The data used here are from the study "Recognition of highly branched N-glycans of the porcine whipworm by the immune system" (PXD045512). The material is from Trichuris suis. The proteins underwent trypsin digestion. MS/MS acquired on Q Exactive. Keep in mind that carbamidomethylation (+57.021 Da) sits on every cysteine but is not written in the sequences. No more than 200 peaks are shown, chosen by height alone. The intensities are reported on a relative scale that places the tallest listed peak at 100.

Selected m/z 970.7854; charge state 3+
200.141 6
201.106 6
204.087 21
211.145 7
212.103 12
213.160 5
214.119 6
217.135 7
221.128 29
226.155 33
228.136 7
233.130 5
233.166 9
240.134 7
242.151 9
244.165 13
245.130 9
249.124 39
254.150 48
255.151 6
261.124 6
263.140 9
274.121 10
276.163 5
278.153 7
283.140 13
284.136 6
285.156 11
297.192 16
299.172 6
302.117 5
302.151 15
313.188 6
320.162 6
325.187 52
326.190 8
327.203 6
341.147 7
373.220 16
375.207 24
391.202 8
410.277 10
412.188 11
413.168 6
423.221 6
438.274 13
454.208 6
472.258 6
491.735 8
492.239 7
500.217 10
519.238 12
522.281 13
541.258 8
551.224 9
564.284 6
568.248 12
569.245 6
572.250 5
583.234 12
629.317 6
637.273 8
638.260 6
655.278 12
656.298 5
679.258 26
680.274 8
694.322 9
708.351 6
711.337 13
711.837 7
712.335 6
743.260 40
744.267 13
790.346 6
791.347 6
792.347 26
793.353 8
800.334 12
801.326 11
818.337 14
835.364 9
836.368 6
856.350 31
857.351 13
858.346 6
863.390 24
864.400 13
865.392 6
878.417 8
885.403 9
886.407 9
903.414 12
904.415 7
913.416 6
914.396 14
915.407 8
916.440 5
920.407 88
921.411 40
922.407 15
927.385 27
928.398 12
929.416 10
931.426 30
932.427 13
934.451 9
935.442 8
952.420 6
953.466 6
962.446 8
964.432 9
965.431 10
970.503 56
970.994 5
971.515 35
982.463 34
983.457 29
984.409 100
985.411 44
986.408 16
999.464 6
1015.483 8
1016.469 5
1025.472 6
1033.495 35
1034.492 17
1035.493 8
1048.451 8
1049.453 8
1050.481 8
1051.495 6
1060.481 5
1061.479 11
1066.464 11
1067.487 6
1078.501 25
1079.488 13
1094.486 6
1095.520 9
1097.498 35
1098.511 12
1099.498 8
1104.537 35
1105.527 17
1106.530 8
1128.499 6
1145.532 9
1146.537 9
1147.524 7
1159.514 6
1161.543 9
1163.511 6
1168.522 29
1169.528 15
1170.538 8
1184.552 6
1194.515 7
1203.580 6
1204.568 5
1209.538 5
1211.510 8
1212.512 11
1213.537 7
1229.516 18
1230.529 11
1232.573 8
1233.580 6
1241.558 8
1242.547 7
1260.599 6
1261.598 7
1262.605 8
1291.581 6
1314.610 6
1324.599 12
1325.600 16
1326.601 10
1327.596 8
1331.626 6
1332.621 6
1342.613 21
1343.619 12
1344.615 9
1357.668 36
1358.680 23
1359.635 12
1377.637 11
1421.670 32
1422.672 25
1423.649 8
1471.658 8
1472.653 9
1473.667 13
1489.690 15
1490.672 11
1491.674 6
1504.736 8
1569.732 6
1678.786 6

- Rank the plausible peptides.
  TFYPGQGNNSYIFPGVALGAICCM[+15.9949]TR
Posterior probability: 99%

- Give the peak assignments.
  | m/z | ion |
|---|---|
| 212.10 | y3(2+) |
| 221.13 | a2 |
| 228.14 | int. GVA |
| 242.15 | int. ALG |
| 249.12 | b2 |
| 254.15 | int. PGV |
| 255.15 | int. PGV+i |
| 276.16 | y2 |
| 283.14 | int. PGQ |
| 302.15 | int. FPG |
| 313.19 | int. ALGA |
| 325.19 | int. PGVA |
| 326.19 | int. PGVA+i |
| 412.19 | b3 |
| 438.27 | int. PGVAL |
| 454.21 | int. PGQGN |
| 519.24 | y4-64 |
| 568.25 | int. PGQGNN |
| 583.23 | y4 |
| 694.32 | b6 |
| 711.34 | y13(2+) |
| 711.84 | y13(2+)+i |
| 712.34 | y13(2+)+2i |
| 743.26 | y5 |
| 744.27 | y5+i |
| 792.35 | y6-64 |
| 793.35 | y6-64+i |
| 856.35 | y6 |
| 857.35 | y6+i |
| 863.39 | y7-64 |
| 864.40 | y7-64+i |
| 865.39 | b8 |
| 920.41 | y8-64 |
| 921.41 | y8-64+i |
| 922.41 | y8-64+2i |
| 927.39 | y7 |
| 984.41 | y8 |
| 985.41 | y8+i |
| 986.41 | y8+2i |
| 1033.50 | y9-64 |
| 1034.49 | y9-64+i |
| 1035.49 | y9-64+2i |
| 1048.45 | b10-18 |
| 1049.45 | b10-18+i |
| 1066.46 | b10 |
| 1079.49 | y9-18 |
| 1097.50 | y9 |
| 1104.54 | y10-64 |
| 1168.52 | y10 |
| 1169.53 | y10+i |
| 1170.54 | y10+2i |
| 1211.51 | b11-18 |
| 1212.51 | b11-17 |
| 1229.52 | b11 |
| 1230.53 | b11+i |
| 1241.56 | y23-17(2+) |
| 1314.61 | a12 |
| 1324.60 | y12 |
| 1325.60 | b12-17 |
| 1326.60 | b12-17+i |
| 1327.60 | b12-17+2i |
| 1331.63 | y24(2+) |
| 1342.61 | b12 |
| 1343.62 | b12+i |
| 1344.62 | b12+2i |
| 1357.67 | y13-64 |
| 1358.68 | y13-64+i |
| 1421.67 | y13 |
| 1422.67 | y13+i |
| 1471.66 | b13-18 |
| 1472.65 | b13-17 |
| 1473.67 | b13-17+i |
| 1489.69 | b13 |
| 1504.74 | y14-64 |
| 1569.73 | b14-17 |